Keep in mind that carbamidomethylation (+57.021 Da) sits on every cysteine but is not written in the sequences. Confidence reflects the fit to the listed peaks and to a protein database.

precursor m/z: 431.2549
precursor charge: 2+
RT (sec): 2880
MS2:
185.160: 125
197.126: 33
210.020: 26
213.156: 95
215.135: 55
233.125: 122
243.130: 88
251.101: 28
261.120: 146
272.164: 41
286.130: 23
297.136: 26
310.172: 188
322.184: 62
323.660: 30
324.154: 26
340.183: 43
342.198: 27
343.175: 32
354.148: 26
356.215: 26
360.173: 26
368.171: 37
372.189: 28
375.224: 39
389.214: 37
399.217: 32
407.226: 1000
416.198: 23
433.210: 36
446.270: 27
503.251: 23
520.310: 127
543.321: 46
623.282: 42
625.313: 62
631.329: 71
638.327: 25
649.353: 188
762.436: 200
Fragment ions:
y2 +YK	310.172
y3 +P	407.226
y4 +L	520.310
y5 +E	649.353
b2 +LV	213.156
b3 +E	342.198
y3-H2O	389.214
y5-H2O	631.329
a2	185.160
internal EL-CO	215.135
internal PY-CO	233.125
internal EL	243.130
internal PY	261.120
internal ELP	340.183
ID: LVELPYK
How sure: 90%
Mods: none | Calculated mass: 860.5008 Da | Mass error: -6.4 ppm | Share of listed intensity explained: 69% | Cleavages seen: 4 of 6 | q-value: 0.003 | Observed mass: 860.495 Da

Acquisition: The protease used was trypsin. The mass spectrometer was impact II.